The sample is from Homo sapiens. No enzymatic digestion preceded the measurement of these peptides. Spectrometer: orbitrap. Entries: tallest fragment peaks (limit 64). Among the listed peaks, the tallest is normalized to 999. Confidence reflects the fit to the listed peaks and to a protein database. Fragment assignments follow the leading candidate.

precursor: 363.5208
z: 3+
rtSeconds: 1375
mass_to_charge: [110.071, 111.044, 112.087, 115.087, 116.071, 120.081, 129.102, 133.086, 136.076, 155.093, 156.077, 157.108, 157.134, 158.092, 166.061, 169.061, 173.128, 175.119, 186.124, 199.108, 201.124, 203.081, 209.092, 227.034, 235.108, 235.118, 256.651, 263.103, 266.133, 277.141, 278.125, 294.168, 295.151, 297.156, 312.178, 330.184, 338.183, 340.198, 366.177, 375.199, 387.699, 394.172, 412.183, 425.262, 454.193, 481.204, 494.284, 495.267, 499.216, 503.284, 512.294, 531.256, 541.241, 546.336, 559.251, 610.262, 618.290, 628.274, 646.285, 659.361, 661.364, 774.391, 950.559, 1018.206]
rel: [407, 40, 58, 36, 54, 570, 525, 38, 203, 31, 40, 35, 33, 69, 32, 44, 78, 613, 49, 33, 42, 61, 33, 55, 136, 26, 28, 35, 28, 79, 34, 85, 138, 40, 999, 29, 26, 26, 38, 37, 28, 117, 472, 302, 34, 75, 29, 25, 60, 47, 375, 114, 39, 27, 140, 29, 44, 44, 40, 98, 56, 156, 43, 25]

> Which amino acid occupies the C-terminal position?
Arginine, R.

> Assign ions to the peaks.
y1 175.119, y2 312.178, y3 425.262, y4 512.294, y4(2+) 256.651, y5 659.361, y5(2+) 330.184, y6 774.391, y6(2+) 387.699, y1-18 157.108, y1-17 158.092, y2-18 294.168, y2-17 295.151, y4-18 494.284, y4-17 495.267, b2-18 169.061, b3-18 297.156, b4-18 412.183, b5-18 559.251, b6-18 646.285, int SI-28 173.128, int GK 186.124, int SI 201.124, int FS 235.108, int DF 263.103, int SIH 338.183, immonium H 110.071, immonium R-17 112.087, immonium F 120.081

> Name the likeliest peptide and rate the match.
EGKDFSIHR (confidence 99%)

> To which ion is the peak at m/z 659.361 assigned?
Ion y5 is the peak at m/z 659.361: the last 5 residues (FSIHR), charge 1+.

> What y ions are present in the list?
y1, y2, y3, y4, y5 and y6.